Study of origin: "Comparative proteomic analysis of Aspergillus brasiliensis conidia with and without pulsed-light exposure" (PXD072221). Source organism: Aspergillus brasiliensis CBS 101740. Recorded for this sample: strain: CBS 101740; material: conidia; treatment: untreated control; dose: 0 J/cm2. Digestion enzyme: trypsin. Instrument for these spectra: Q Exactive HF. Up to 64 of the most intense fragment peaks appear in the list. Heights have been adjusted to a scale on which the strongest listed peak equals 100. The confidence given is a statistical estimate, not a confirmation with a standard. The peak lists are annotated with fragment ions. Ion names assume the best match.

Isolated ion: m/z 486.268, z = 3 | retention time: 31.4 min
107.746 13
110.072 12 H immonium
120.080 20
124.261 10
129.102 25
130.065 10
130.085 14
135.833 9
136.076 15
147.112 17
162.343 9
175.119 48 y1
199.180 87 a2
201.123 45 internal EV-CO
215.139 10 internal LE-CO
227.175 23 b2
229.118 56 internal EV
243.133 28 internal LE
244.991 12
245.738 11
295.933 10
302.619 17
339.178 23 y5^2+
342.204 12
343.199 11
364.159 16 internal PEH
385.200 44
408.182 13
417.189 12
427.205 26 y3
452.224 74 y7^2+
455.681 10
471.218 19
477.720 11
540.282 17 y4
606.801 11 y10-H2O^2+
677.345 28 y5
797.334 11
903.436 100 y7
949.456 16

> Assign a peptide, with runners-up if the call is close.
LLEVVPEHIHDR (prob. 99%)

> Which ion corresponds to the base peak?
For m/z 903.436, the assignment is y7: the last 7 residues (PEHIHDR), charge 1+.

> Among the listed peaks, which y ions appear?
y1, y3, y4, y5 and y7.

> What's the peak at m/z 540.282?
m/z 540.282 is identified as y4, representing the last 4 residues (IHDR), charge 1+.